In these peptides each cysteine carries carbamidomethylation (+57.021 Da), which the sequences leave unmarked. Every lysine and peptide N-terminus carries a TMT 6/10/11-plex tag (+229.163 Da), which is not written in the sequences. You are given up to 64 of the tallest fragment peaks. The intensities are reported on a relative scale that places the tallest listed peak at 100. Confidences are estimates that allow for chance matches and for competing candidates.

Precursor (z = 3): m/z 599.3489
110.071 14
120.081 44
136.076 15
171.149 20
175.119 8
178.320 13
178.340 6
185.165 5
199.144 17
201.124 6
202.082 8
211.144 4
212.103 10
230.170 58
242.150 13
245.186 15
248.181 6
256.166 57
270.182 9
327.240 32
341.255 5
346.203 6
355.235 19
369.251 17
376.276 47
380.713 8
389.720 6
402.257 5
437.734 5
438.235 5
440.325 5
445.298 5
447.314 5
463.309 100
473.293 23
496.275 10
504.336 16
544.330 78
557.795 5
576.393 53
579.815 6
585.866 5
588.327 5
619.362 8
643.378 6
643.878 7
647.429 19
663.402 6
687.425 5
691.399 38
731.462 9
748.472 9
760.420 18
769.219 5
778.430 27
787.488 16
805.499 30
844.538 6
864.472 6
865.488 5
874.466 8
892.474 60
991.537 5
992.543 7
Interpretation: ATAAFSNVGTAISK - 99%
Modifications: only the fixed ones
Monoisotopic mass: 1795.0245 Da
Intensity explained: 60%
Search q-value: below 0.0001
From protein: Tumor protein D53 (TPD52L1, Q16890)
Location: 110-123
Peak labels: 463.309 y2 | 544.330 b4 | 892.474 b7 | 230.170 whole tag | 576.393 y3 | 376.276 y1 | 120.081 imm(F) | 691.399 b5 | 805.499 y6 | 778.430 b6 | 473.293 b3 | 647.429 y4 | 760.420 b6-H2O | 787.488 y6-H2O | 748.472 y5 | 874.466 b7-H2O | 202.082 internal SN | 663.402 a5 | 201.124 internal IS | 445.298 a3 | 402.257 b2 | 991.537 b8

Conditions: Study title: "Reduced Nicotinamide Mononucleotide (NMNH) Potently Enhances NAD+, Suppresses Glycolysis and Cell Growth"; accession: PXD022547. The sample under study is from Homo sapiens. The sample: material: cultured cells. Digestion protease: trypsin. How were the spectra acquired? On Orbitrap Fusion Lumos, using HCD.